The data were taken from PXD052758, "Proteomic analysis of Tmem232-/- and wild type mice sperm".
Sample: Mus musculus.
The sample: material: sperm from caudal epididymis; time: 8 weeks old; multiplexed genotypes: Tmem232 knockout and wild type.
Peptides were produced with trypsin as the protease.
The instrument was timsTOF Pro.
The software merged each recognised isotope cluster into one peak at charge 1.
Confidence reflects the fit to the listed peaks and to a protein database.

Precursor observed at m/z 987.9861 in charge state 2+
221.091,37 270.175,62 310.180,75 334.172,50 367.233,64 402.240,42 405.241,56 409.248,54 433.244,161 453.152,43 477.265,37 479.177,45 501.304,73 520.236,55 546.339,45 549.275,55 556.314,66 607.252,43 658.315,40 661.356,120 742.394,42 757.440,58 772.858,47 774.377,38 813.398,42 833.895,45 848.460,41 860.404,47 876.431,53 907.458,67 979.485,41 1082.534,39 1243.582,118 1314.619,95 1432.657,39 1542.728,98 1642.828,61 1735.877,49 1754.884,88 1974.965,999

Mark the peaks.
{"b2": 221.091, "y2": 310.180, "b3": 334.172, "y3": 409.248, "b4": 433.244, "b5": 546.339, "y4": 556.314, "b6": 661.356, "y6": 774.377, "b9": 876.431, "parent-NH3^2+": 979.485, "b11-H2O": 1082.534, "y11": 1243.582, "y12": 1314.619, "y14": 1542.728, "y16": 1754.884, "parent": 1974.965}

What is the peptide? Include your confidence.
YGIVLDAGSSHTSMFVYK
ID confidence: firm

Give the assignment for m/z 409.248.
The peak at m/z 409.248 is assigned to y3, which represents the last 3 residues (VYK), charge 1+.

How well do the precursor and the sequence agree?
Expected m/z 987.9851; deviation +1.0 ppm.